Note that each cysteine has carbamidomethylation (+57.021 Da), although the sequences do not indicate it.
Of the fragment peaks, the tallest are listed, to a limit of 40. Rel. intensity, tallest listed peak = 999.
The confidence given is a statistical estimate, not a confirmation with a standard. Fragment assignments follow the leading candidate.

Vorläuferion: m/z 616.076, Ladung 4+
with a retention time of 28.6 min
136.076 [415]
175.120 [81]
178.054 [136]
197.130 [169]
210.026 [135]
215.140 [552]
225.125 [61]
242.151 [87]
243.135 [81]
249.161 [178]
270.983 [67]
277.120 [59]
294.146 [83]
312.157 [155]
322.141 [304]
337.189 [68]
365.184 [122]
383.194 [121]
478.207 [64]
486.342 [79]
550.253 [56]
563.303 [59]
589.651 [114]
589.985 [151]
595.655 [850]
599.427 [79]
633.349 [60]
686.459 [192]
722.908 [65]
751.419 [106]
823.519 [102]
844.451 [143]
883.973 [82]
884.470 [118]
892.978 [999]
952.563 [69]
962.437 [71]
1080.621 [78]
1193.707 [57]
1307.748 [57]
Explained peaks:
m/z 175.120: y1
m/z 486.342: y4
m/z 599.427: y5
m/z 686.459: y6
m/z 823.519: y7
m/z 952.563: y8
m/z 1080.621: y9
m/z 1193.707: y10
m/z 1307.748: y11
m/z 722.908: y12++
m/z 751.419: y13++
m/z 844.451: y15++
m/z 563.303: y15+++
m/z 892.978: y16++
m/z 595.655: y16+++
m/z 633.349: y17+++
m/z 243.135: b2
m/z 883.973: y16-H2O++
m/z 884.470: y16-NH3++
m/z 225.125: b2-H2O
m/z 312.157: b3-H2O
m/z 383.194: b4-H2O
m/z 215.140: a2
m/z 242.151: int(LQ)
m/z 322.141: int(SAY)
m/z 478.207: int(PGEGH)
m/z 136.076: Imm-Y
ID: EISAYIPGEGHNLQEHSIVLVR, almost certain, 99%
Mods: none
Theoretical neutral mass: 2460.2761 Da
Backbone bonds with an ion: 15 of 21
Protein: Small ribosomal subunit protein uS12 (rpsL, Q1Q143)
Location: 62-83
Measured neutral mass: 2460.275 Da
Order not shown by the fragments: E1-I2, S3-Y5, G8-E9, V19-V21

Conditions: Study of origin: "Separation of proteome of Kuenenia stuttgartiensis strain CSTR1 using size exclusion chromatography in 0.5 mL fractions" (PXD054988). Origin (species): Candidatus Kuenenia stuttgartensis. Experimental condition: run type: fraction series; strain: CSTR1; material: cell extract; extract: size exclusion fraction F4 (0.5 mL); fraction: F4. Digest: trypsin. Instrument = Orbitrap Fusion; fragmentation = HCD.